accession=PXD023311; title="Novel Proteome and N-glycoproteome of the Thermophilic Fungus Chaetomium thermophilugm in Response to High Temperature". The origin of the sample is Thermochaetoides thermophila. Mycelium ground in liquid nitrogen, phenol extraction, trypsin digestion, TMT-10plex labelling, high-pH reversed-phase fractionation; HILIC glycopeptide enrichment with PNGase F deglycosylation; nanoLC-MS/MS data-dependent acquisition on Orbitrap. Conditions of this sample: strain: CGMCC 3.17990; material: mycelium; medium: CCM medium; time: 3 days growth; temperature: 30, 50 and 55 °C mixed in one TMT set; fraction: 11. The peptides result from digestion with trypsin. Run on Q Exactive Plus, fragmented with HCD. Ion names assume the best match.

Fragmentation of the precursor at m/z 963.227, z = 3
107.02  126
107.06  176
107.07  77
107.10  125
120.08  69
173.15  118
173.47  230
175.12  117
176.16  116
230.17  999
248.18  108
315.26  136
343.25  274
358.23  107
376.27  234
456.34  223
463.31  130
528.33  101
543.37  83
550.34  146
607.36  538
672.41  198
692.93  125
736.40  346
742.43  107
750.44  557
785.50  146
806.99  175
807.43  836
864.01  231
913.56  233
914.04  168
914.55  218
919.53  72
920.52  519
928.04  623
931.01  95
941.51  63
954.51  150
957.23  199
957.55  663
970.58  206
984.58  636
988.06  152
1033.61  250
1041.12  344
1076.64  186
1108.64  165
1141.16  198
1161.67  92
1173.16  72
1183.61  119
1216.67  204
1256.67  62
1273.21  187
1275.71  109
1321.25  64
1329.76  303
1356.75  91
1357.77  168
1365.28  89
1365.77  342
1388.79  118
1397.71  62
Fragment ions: 376.27 = y1, 463.31 = y2, 550.34 = y3, 607.36 = y4, 736.40 = y5, 807.43 = y6, 920.52 = y7, 1033.61 = y8, 1161.67 = y9, 1275.71 = y10, 1388.79 = y11, 988.06 = y14(2+), 1108.64 = y16(2+), 1173.16 = y17(2+), 1216.67 = y18(2+), 1273.21 = y19(2+), 343.25 = b1, 456.34 = b2, 543.37 = b3, 672.41 = b4, 785.50 = b5, 913.56 = b6, 970.58 = b7, 750.44 = b9(2+), 806.99 = b10(2+), 864.01 = b11(2+), 928.04 = b12(2+), 984.58 = b13(2+), 1041.12 = b14(2+), 1076.64 = b15(2+), 1141.16 = b16(2+), 919.53 = b12-NH3(2+), 315.26 = a1, 957.23 = precursor-H2O(3+), 957.55 = precursor-NH3(3+), 230.17 = intact tag
Sequences that fit:
#1 [+229.1629]-LLSELQGK[+229.1629]D[+57.0215]INQLIAEGSSK[+229.1629] (0.70)
#2 none of these (0.30)
Observed mass: 2886.659 Da